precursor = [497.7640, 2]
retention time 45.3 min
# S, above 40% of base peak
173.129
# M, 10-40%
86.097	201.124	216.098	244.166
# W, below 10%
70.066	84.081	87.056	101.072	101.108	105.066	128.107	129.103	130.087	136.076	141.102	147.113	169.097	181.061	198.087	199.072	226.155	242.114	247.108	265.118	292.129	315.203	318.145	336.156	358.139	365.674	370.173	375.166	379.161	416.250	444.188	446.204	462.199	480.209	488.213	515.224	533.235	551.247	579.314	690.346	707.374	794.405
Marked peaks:
P immonium 70.066
K-NH3 immonium 84.081
L/I immonium 86.097
Q immonium 101.072
K immonium 101.108
y1-H2O+ 129.103
y1-NH3+ 130.087
Y immonium 136.076
internal-AP-CO 141.102
y1+ 147.113
internal-AP 169.097
a2+ 173.129
internal-SQ-H2O 198.087
b2+ 201.124
internal-SQ 216.098
y2-H2O+ 226.155
y2+ 244.166
internal-YT-H2O 247.108
internal-YT 265.118
internal-QY 292.129
y3+ 315.203
internal-YTA-H2O 318.145
internal-YTA 336.156
internal-SQY 379.161
y4+ 416.250
internal-SQYT 480.209
y5+ 579.314
y6-NH3+ 690.346
y6+ 707.374
y7+ 794.405
Top candidate: SLSQYTAPK (prob. 0.99)
Mods: none
Explained intensity: 87%
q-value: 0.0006
Species: Staphylococcus aureus
Measured neutral mass: 993.513 Da
Peptide ends: one end was not made by the enzyme
Order not fixed by the main ion series: S1-L2

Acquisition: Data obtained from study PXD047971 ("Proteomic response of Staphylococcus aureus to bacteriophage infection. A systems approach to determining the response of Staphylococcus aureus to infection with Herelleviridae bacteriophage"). Taxon: Staphylococcus aureus. The study asks how a phage-resistant clinical Staphylococcus aureus strain of sequence type 239 responds to infection with a Herelleviridae phage. Exponential cultures were either infected with phage vB_SauM-515A1 at MOI 10 or left uninfected for 30 min, in three biological replicates, and analysed by proteomics alongside transcriptomics. Recorded for this sample: strain: SA191REV (sequence type 239); material: cells; medium: LB. enzyme=trypsin. Spectra were acquired on Q Exactive HF.